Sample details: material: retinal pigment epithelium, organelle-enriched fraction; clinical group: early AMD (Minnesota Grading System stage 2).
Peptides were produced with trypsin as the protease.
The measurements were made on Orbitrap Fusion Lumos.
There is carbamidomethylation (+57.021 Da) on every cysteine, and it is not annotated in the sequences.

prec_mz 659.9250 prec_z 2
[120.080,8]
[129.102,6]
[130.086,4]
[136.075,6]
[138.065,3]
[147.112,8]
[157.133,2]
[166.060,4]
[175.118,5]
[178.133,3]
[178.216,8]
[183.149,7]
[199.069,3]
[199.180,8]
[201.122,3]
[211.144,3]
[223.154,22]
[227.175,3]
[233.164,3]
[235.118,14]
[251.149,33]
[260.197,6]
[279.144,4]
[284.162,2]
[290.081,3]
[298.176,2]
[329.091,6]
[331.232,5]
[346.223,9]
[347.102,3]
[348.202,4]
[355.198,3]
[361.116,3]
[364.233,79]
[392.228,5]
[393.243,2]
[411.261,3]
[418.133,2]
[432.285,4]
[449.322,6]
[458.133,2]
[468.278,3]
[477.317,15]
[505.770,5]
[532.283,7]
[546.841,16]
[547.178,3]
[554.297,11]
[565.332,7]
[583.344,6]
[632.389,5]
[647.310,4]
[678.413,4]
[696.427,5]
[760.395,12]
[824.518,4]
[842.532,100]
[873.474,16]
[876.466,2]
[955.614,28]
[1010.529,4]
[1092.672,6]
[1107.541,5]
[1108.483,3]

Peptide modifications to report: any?
No, there is none to report.

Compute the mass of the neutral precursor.
The expression (m/z − 1.00728) × 2 evaluates to 1317.835 Da.

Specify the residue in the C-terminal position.
Lysine [K].

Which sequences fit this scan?
LLHLPLSLTALK 0.99

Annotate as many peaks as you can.
y1-H2O (129.102); y1-NH3 (130.086); y1 (147.112); internal LP-CO (183.149); a2 (199.180); internal LS (201.122); internal LP (211.144); internal LH-CO (223.154); b2 (227.175); internal LH (251.149); y2 (260.197); internal PLS (298.176); y3 (331.232); b3-H2O (346.223); internal HLP (348.202); b3 (364.233); internal LPLS (411.261); y4 (432.285); a4 (449.322); b4 (477.317); y10++ (546.841); internal PLSLTA (583.344); y8-H2O (824.518); y8 (842.532); y9 (955.614); y10 (1092.672)